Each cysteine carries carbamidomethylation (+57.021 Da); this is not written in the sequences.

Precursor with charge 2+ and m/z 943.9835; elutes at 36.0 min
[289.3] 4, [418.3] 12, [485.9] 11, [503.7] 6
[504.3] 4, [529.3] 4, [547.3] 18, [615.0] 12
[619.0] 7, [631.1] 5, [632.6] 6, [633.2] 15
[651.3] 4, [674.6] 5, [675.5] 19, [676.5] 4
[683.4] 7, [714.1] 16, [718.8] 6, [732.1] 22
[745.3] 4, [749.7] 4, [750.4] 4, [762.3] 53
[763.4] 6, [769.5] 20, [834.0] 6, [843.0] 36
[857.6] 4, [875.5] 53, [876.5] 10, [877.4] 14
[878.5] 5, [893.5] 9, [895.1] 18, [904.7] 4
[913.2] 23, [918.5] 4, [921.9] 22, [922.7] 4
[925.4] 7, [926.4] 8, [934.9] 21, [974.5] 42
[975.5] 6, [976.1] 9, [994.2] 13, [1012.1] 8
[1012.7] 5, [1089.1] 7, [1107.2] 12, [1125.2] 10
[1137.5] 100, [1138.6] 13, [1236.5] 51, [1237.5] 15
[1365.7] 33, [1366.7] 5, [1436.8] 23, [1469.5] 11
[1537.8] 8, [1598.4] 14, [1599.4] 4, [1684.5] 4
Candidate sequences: {"TTFTAEVYVLSKEEGGR": "secure"}
Precursor error: +5.5 ppm | Explained intensity: 68% | Bonds covered: 14 of 16 | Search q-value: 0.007 | Measured neutral mass: 1885.952 Da | Termini: one end was not made by the enzyme
Assignments: 289.3 y3, 418.3 y4, 547.3 y5, 675.5 y6, 762.3 y7, 875.5 y8, 974.5 y9, 1137.5 y10, 1236.5 y11, 619.0 y11^2, 1365.7 y12, 683.4 y12^2, 1436.8 y13, 718.8 y13^2, 1537.8 y14, 769.5 y14^2, 843.0 y15^2, 893.5 y16^2, 651.3 b6, 750.4 b7, 529.3 y5-H2O, 745.3 y7-NH3, 857.6 y8-H2O, 834.0 y15-H2O^2, 504.3 b5-H2O, 633.2 b6-H2O, 934.9 precursor-H2O^2, 676.5 y6+i, 763.4 y7+i, 876.5 y8+i, 975.5 y9+i, 1138.6 y10+i, 1237.5 y11+i, 1366.7 y12+i

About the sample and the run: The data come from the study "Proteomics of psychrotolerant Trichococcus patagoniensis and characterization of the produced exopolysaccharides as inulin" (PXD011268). Organism(s): Trichococcus patagoniensis. Sample conditions: strain: DSM 18806T; material: cells; treatment: growth at 30 °C; extract: French press lysate, in-gel tryptic digest; fraction: gel slice b. Digest: trypsin. The measurements used LTQ Orbitrap as the mass spectrometer and CID for fragmentation. Fragment tolerance: 0.5 m/z.